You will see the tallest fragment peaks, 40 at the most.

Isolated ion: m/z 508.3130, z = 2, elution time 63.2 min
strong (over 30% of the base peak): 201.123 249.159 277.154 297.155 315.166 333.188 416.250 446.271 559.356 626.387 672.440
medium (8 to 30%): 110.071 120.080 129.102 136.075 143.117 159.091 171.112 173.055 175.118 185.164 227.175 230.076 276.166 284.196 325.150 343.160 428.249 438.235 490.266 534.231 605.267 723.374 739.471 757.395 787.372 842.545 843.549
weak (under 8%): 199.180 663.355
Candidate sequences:
1. IYIPLPTAK	0.90
Formula: C50H82N10O12; Theoretical neutral mass: 1014.6114 Da; Error: +0.1 ppm; Matched intensity: 30%; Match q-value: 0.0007; Organism: Homo sapiens
Fragment assignments:
y6 626.387
b2 277.154
a2 249.159
y2-NH3 201.123
y4 416.250
y7 739.471
imm. Y 136.075
y1-H2O 129.102

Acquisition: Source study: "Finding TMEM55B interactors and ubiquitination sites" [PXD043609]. The origin of the sample is Homo sapiens. The study asks how the lysosomal protein TMEM55B coordinates cellular responses to oxidative stress. GFP-tagged TMEM55B (wild type or the PPXY-motif mutant P66A) was immunoprecipitated from U2OS cells treated with or without sodium arsenite, and the interactors and ubiquitination sites of TMEM55B were identified by mass spectrometry. Sample conditions: strain: U2OS; material: cells; genotype: overexpression of TMEM55B-GFP; extract: GFP immunoprecipitation, gel bands. The proteins had been digested by trypsin. Instrument: Orbitrap Fusion Lumos, HCD.